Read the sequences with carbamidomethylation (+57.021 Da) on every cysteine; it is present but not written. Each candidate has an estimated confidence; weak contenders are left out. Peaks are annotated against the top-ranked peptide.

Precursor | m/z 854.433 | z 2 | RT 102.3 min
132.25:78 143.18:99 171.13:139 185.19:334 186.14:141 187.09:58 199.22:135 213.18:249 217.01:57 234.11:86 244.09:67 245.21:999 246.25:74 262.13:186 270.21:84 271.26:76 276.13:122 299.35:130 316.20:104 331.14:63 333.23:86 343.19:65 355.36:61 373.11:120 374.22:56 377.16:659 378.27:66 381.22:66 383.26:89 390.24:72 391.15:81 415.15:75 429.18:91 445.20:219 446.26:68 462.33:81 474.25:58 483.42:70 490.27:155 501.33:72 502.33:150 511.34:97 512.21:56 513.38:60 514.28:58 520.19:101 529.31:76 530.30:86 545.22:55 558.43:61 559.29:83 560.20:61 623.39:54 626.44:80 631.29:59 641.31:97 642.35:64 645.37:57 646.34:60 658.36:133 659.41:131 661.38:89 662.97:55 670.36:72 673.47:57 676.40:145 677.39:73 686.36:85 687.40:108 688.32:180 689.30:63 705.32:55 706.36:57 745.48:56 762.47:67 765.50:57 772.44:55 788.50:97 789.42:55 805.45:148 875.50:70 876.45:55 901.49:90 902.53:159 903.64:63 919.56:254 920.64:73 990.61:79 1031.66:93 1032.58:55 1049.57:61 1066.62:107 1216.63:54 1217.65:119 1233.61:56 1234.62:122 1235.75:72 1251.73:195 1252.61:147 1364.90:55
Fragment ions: 132.25 -> y1 +I, 245.21 -> y2 +L, 262.13 -> b2 +FN, 377.16 -> b3 +D, 490.27 -> b4 +L, 676.40 -> b6 +GE, 805.45 -> b7 +E, 919.56 -> b8 +N, 1066.62 -> b9 +F, 1251.73 -> b11 +QG, 772.44 -> y7-NH3, 244.09 -> b2-H2O, 529.31 -> b5-H2O, 530.30 -> b5-NH3, 658.36 -> b6-H2O, 788.50 -> b7-NH3, 901.49 -> b8-H2O, 902.53 -> b8-NH3, 1049.57 -> b9-NH3, 1233.61 -> b11-H2O, 1234.62 -> b11-NH3, 234.11 -> a2, 462.33 -> a4, 378.27 -> b3 iso1, 677.39 -> b6 iso1, 920.64 -> b8 iso1, 1235.75 -> b11-NH3 iso1, 1252.61 -> b11 iso1
Candidate sequences:
1. FNDLGEENFQGLVLI 0.99
Explained intensity: 42%
Backbone bonds with an ion: 10 of 14
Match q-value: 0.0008
Measured neutral mass: 1706.851 Da
Termini: one end was not made by the enzyme

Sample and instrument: Digested with trypsin. Fragmentation by HCD. The fragment scans are low resolution (about ±0.5 m/z).